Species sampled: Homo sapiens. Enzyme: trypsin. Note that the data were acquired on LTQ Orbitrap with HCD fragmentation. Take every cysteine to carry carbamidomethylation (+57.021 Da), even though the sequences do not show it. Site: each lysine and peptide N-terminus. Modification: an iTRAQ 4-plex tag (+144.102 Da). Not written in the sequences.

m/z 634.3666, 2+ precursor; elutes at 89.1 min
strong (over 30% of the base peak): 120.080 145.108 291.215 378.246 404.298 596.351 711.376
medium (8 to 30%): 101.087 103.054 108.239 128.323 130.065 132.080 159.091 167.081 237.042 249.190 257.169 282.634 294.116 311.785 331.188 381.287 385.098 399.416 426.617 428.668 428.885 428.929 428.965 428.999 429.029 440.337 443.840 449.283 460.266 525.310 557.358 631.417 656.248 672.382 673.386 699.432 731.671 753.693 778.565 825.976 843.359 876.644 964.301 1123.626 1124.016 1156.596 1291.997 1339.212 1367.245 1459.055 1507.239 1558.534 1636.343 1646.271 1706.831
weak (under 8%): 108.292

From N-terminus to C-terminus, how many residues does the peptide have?
Its length is 8 residues.

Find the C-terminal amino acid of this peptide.
The residue is lysine (K).

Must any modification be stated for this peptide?
No modification to report.

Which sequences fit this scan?
WLLDFASK, almost certain, 99%

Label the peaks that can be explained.
  120.080 imm(F)
  145.108 intact tag
  159.091 imm(W)
  291.215 y1
  331.188 b1
  378.246 y2
  449.283 y3
  557.358 b3
  596.351 y4
  672.382 b4
  711.376 y5